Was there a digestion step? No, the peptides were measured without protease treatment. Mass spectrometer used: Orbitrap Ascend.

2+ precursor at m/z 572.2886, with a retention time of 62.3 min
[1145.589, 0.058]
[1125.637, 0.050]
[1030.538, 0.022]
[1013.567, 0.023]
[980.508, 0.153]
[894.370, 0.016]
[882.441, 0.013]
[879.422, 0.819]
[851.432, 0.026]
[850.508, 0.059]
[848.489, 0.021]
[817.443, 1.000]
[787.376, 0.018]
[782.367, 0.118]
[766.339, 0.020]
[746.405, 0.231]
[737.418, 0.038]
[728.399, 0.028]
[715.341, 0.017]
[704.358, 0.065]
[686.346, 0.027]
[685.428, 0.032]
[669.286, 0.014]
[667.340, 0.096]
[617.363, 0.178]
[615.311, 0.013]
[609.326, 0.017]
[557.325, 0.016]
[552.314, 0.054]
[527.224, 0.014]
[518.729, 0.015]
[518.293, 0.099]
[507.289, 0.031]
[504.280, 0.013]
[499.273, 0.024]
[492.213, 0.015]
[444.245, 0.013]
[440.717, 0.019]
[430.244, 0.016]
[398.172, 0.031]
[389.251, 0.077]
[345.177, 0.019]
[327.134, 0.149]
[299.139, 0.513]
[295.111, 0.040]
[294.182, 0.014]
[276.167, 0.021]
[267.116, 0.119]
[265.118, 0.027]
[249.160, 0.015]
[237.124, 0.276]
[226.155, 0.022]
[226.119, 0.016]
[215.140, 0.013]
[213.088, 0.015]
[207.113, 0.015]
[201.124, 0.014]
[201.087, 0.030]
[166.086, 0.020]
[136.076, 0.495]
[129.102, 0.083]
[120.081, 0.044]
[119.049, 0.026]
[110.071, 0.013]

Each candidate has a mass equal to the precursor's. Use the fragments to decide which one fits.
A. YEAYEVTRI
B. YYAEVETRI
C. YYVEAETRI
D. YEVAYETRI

YYAEVETRI, listed as B.

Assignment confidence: 99%
Identified fragments:
817.44 → y7
299.14 → a2
136.08 → immonium Y
746.41 → y6
617.36 → y5
980.51 → y8
327.13 → b2
518.29 → y4
389.25 → y3
398.17 → b3
201.09 → int. AE
728.40 → y6-H2O
Another precursor seems to contribute: MYLKTVDKF/2 at m/z 572.81, with y1 166.09, y2 294.18, b2 295.11, y5 609.33, y6 737.42, y7 850.51, b7 851.43, y8 1013.57